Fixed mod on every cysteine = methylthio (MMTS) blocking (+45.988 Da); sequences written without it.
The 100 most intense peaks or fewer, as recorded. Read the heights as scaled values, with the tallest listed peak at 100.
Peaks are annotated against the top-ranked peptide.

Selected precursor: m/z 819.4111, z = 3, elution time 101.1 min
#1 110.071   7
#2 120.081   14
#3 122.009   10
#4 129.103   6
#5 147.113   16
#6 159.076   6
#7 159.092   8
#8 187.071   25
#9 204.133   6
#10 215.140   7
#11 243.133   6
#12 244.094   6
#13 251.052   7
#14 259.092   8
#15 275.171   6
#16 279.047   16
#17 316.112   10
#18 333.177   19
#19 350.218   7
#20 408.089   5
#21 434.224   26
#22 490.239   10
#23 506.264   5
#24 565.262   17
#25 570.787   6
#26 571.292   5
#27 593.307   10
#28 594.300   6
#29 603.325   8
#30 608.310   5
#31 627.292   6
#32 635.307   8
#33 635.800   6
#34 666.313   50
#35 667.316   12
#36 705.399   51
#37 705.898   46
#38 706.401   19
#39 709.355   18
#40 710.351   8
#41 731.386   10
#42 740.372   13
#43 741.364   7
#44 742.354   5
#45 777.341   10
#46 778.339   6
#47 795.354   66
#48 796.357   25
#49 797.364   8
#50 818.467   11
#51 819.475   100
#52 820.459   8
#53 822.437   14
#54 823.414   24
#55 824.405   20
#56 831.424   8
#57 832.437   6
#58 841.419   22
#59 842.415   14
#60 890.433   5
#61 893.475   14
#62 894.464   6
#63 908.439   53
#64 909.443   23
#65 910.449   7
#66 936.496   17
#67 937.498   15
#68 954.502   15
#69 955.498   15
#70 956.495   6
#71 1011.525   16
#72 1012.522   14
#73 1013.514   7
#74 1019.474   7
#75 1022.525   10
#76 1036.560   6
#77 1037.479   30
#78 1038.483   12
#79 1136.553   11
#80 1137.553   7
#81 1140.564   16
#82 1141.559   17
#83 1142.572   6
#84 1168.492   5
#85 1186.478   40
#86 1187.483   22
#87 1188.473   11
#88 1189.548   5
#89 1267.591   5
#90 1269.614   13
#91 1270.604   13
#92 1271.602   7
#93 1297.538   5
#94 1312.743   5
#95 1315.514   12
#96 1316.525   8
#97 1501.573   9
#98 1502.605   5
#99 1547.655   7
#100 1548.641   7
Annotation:
- 110.071: H immonium
- 120.081: F immonium
- 129.103: y1-H2O+
- 147.113: y1+
- 204.133: y2+
- 275.171: y3+
- 490.239: b4+
- 603.325: b5+
- 608.310: y6+
- 709.355: y7+
- 731.386: b6+
- 822.437: y8+
- 893.475: y9+
- 1022.525: y10+
- 1136.553: y11+
- 1137.553: y11+ isotope
- 1189.548: b11-H2O+
Proposed sequence: [-17.0265]-QHLQIQSSQSSLNEAITDFAAGK - 0.99
Modifications: cyclisation to pyroglutamate on the N-terminus | Intensity explained: 12% | Source protein: Glycine N-acyltransferase-like protein (Glyatl1, B1H250) | Residues: 99-121 | Protein's organism: Rattus norvegicus | Measured neutral mass: 2455.211 Da

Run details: This sample is of Rattus norvegicus origin. The digesting enzyme was trypsin. Tandem mass spectra were obtained on Orbitrap Exploris 480 by means of HCD fragmentation.